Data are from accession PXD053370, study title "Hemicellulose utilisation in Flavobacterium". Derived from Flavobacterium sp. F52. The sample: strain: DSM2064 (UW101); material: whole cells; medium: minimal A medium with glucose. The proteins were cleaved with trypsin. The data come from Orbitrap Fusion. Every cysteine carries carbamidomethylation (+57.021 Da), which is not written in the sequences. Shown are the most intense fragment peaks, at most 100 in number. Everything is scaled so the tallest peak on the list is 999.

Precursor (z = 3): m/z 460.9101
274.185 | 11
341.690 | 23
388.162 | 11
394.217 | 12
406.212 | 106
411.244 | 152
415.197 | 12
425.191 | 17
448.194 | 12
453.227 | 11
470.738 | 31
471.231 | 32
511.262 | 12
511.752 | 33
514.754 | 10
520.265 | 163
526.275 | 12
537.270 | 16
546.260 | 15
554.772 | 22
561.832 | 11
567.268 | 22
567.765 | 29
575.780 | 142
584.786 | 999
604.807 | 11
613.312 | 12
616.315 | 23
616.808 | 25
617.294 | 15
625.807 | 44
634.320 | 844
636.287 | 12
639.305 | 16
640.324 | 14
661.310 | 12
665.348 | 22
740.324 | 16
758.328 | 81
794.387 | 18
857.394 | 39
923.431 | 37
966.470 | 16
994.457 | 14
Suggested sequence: IVEVEERDHVR (0.99)
Mods: none; Calculated mass: 1379.7157 Da; Error: -5.2 ppm; Bond coverage: 8 of 10; Observed mass: 1379.708 Da
Marked peaks: 274.185 is y2+, 341.690 is y5++, 394.217 is y3-NH3+, 406.212 is y6++, 411.244 is y3+, 511.262 is y8-H2O++, 511.752 is y8-NH3++, 520.265 is y8++, 526.275 is y4+, 575.780 is y9-H2O++, 584.786 is y9++, 625.807 is y10-NH3++, 634.320 is y10++, 665.348 is y5-NH3+, 794.387 is y6-NH3+, 923.431 is y7-NH3+